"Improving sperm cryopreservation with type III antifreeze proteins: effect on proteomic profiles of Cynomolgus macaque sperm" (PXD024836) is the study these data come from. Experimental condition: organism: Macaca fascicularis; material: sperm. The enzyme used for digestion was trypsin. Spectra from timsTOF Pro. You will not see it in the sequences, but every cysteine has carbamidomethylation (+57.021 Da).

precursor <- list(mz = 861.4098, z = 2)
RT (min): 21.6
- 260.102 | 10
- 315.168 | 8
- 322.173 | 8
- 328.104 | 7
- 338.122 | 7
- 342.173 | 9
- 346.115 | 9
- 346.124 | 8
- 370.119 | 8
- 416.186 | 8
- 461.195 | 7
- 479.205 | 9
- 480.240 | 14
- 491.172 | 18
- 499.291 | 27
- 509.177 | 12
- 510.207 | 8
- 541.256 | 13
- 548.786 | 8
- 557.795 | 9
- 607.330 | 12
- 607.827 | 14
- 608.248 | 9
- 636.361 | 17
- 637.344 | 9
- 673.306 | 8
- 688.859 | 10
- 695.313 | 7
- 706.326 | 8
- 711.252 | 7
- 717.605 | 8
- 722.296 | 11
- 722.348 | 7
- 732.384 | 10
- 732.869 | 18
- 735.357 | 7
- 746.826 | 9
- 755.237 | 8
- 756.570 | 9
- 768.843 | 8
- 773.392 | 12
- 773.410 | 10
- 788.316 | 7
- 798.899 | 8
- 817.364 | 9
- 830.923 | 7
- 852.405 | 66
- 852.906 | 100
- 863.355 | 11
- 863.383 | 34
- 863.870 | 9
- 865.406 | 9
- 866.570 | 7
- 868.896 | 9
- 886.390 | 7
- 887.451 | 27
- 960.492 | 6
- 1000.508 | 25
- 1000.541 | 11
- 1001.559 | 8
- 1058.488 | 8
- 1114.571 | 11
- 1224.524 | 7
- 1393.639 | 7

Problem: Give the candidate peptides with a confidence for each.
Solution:
1. EESYVNLNHHGLGPR [confident]

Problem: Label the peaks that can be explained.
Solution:
y5: 499.291
y6: 636.361
y7: 773.410
y8: 887.451
y9: 1000.541
y10: 1114.571
y10^2: 557.795
y11^2: 607.330
y12^2: 688.859
y13^2: 732.384
b3: 346.124
b4: 509.177
b5: 608.248
b6: 722.296
b12: 1393.639
b4-18: 491.172
b7-18: 817.364
precursor-18^2: 852.405
precursor-17^2: 852.906
NLN internal: 342.173
y11^2 isotope: 607.827

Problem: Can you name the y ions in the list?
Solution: y5, y6, y7, y8, y9, y10, y11, y12 and y13.